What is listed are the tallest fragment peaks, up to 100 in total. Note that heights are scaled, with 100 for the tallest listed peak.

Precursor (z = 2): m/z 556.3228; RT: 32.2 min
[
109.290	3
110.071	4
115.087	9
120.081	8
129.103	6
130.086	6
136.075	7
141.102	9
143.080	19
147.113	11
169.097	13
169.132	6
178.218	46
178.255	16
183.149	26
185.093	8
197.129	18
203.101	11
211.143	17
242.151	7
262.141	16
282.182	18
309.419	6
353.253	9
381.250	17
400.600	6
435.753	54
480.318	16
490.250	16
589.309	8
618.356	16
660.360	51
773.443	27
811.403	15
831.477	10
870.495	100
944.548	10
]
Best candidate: AAVPLAVVEDK (secure)
Monoisotopic mass: 1110.6285 Da; Bond coverage: 8 of 10; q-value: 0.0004; Protein: Uncharacterized protein (I4F81_009234, A0ACC3C8V2); Protein positions: 386-396; Neutral mass: 1110.631 Da; Stretches of unproven order: V8-E9
What each peak is:
870.50 y8
435.75 y8(2+)
660.36 y6
773.44 y7
183.15 internal-PL-CO
143.08 b2
282.18 internal-PLA
197.13 internal-VP
211.14 internal-PL
381.25 internal-AVPL
480.32 internal-PLAVV
262.14 y2
490.25 y4
147.11 y1
115.09 a2
589.31 y5
242.15 b3
129.10 y1-H2O
130.09 y1-NH3

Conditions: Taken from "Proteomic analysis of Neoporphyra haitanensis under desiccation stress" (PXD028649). The sample was taken from Pyropia haitanensis. Sample details: material: thalli; treatment: desiccation to 5% relative water content. The digestion used trypsin. The peptide ions were fragmented by HCD; the mass spectrometer was Orbitrap Fusion Lumos.